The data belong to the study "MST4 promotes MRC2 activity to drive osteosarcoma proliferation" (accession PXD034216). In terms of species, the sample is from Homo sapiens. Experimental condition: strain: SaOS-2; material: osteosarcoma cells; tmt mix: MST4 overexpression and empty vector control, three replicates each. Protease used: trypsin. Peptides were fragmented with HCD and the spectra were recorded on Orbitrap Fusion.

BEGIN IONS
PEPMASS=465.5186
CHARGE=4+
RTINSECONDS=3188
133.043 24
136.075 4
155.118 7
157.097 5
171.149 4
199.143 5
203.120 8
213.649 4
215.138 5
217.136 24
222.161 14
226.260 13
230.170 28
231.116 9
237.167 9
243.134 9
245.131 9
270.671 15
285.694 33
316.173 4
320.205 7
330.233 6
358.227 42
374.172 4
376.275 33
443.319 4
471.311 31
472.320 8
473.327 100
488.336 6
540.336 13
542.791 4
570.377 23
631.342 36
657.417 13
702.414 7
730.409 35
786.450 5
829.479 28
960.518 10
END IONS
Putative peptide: (+229.16)-QIC(+57.02)VVMLESPPK(+229.16)
Confidence in the match: 99%
Mods: a TMT 6/10/11-plex tag on the N-terminus, carbamidomethylation on C3 and a TMT 6/10/11-plex tag on K12 | Precursor mass error: -0.5 ppm | Share of listed intensity explained: 85% | Cleavages seen: 11 of 11 | Stretches of unproven order: none
Fragment ions: immonium C(cam) (133.043), internal-VV-CO (171.149), internal-VV (199.143), internal-VM-CO (203.120), internal-LE-CO (215.138), internal-ML-CO (217.136), whole tag (230.170), internal-VM (231.116), y2^2 (237.167), internal-LE (243.134), internal-ML (245.131), y3^2 (285.694), y4-H2O^2 (320.205), a1 (330.233), b1 (358.227), internal-MLE (374.172), y1 (376.275), a2 (443.319), b2 (471.311), y2 (473.327), y3 (570.377), b3 (631.342), y4 (657.417), a4 (702.414), b4 (730.409), y5 (786.450), b5 (829.479), b6 (960.518)